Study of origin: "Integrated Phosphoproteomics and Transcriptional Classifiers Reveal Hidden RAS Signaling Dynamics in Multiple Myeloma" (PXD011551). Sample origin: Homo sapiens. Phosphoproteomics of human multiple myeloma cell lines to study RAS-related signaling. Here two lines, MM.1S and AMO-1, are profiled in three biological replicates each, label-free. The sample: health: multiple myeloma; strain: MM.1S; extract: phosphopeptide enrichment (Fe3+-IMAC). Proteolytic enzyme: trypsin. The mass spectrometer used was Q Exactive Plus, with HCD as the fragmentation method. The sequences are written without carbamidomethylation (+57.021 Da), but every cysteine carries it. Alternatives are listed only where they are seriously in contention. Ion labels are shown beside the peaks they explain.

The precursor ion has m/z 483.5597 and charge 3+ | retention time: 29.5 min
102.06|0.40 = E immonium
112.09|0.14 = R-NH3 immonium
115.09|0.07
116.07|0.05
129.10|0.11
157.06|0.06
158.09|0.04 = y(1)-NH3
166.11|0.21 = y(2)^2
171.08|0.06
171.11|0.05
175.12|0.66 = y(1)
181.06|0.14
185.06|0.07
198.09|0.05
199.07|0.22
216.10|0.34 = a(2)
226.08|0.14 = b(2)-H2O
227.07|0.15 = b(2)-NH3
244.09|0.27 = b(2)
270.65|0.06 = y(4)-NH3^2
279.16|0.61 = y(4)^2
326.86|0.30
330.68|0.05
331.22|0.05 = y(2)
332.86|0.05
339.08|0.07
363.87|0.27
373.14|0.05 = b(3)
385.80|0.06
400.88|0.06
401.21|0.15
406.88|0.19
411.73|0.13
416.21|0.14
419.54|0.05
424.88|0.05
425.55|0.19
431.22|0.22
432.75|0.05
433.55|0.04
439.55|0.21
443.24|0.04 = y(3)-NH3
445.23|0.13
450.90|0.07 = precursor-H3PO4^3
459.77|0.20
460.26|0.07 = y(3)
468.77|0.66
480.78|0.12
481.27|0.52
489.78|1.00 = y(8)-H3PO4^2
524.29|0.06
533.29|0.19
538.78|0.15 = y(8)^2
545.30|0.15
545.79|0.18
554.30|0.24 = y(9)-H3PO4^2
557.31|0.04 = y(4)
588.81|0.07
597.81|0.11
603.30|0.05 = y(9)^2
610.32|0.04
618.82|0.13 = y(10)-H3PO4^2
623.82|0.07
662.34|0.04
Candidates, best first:
* NEEPVRS(+79.97)PERR 99%
Modifications: phosphorylation on S7; Calculated mass: 1447.6569 Da; Precursor error: +0.3 ppm; Share of listed intensity explained: 46%; Bonds covered: 6 of 10; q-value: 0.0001; Source protein: SWI/SNF complex subunit SMARCC1 (SMARCC1, Q92922); Species: Homo sapiens; Neutral mass: 1447.657 Da